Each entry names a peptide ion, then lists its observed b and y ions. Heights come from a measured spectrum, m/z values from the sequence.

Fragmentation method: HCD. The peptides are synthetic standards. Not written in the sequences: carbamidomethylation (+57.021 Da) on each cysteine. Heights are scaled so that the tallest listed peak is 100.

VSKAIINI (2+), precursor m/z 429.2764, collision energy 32
499.32: 100 <b5>
132.10: 99 <y1>
386.24: 72 <b4>
246.14: 49 <y2>
612.41: 42 <b6>
187.11: 41 <b2>
315.20: 26 <b3>
758.48: 26 <y7>
671.45: 15 <y6>
726.45: 13 <b7>
472.31: 7 <y4>

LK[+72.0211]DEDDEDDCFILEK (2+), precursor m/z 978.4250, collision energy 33
314.21: 100 <b2>
389.24: 97 <y3>
147.11: 72 <y1>
429.23: 56 <b3>
502.32: 49 <y4>
276.16: 47 <y2>
649.39: 31 <y5>

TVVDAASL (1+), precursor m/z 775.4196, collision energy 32
201.12: 100 <b2>
415.22: 34 <b4>
486.26: 21 <b5>
219.13: 16 <y2>
557.29: 16 <b6>
300.19: 12 <b3>
290.17: 8 <y3>
476.24: 4 <y5>

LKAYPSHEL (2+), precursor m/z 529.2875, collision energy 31
582.29: 100 <y5>
816.39: 87 <y7>
472.75: 48 <y8 2+>
242.19: 38 <b2>
398.20: 30 <y3>
745.35: 26 <y6>
132.10: 20 <y1>
463.74: 18 <b8 2+>
313.22: 12 <b3>
399.22: 10 <b7 2+>
476.29: 9 <b4>
485.24: 8 <y4>
797.43: 7 <b7>

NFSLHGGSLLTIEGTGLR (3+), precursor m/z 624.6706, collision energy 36
632.34: 100 <y6>
503.29: 86 <y5>
846.47: 38 <y8>
745.42: 35 <y7>
913.45: 21 <b9>
800.37: 20 <b8>
175.12: 17 <y1>
599.29: 12 <b5>
1026.54: 12 <b10>
262.12: 11 <b2>
345.22: 10 <y3>
446.27: 10 <y4>
713.34: 6 <b7>
959.55: 5 <y9>
1127.58: 5 <b11>
656.32: 4 <b6>
288.20: 3 <y2>
349.15: 3 <b3>
564.30: 3 <b11 2+>
849.45: 3 <b17 2+>
1273.71: 3 <y13>
705.89: 1 <y14 2+>

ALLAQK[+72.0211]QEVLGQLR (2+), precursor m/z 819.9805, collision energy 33
1142.65: 100 <y9>
942.54: 99 <y8>
1341.75: 71 <y11>
1270.71: 67 <y10>
473.28: 65 <y4>
185.13: 63 <b2>
814.48: 54 <y7>
586.37: 51 <y5>
298.21: 46 <b3>
685.44: 38 <y6>
175.12: 18 <y1>
369.25: 16 <b4>
288.20: 14 <y2>
1454.83: 13 <y12>
416.26: 8 <y3>
697.42: 6 <b6>
497.31: 6 <b5>
635.86: 4 <y10 2+>
571.83: 4 <y9 2+>
954.53: 3 <b8>
727.92: 2 <y12 2+>
1053.59: 2 <b9>

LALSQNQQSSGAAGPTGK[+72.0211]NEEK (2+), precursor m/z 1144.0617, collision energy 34
1031.50: 100 <y9>
974.48: 98 <y8>
185.13: 85 <b2>
1102.54: 68 <y10>
519.24: 58 <y4>
776.38: 58 <y6>
1404.66: 33 <y14>
147.11: 20 <y1>

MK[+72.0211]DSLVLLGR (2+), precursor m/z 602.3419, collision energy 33
872.52: 100 <y8>
175.12: 90 <y1>
757.49: 37 <y7>
557.38: 27 <y5>
332.16: 24 <b2>
458.31: 23 <y4>
1072.64: 14 <y9>
345.22: 13 <y3>
670.46: 11 <y6>
232.14: 11 <y2>
447.19: 9 <b3>

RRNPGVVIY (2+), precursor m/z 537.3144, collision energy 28
446.78: 100 <b8 2+>
390.24: 50 <b7 2+>
182.08: 38 <y1>
295.17: 28 <y2>
427.25: 19 <b3>
647.38: 18 <y6>
340.70: 15 <b6 2+>
313.21: 7 <b2>
680.40: 4 <b6>
291.17: 2 <b5 2+>
394.23: 2 <y3>
917.52: 2 <y8>

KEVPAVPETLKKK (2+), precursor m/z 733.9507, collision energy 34
1110.69: 100 <y10>
357.21: 66 <b3>
843.53: 56 <y7>
147.11: 20 <y1>
624.37: 18 <b6>
258.14: 14 <b2>
555.85: 14 <y10 2+>
275.21: 13 <y2>
1209.76: 12 <y11>
1064.60: 11 <b10>
1192.69: 9 <b11>
454.27: 8 <b4>
942.60: 8 <y8>
403.30: 7 <y3>
525.30: 7 <b5>
596.85: 7 <b11 2+>
1013.64: 7 <y9>
617.43: 6 <y5>
516.39: 5 <y4>
605.38: 5 <y11 2+>
660.90: 5 <b12 2+>
1338.80: 5 <y12>
669.90: 2 <y12 2+>

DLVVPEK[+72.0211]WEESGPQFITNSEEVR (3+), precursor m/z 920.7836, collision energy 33
229.12: 100 <b2>
834.40: 92 <y7>
328.19: 57 <b3>
947.48: 36 <y8>
1094.55: 32 <y9>
175.12: 29 <y1>
1463.71: 17 <y13>
733.35: 15 <y6>
619.30: 14 <y5>
907.44: 14 <b15 2+>
403.23: 12 <y3>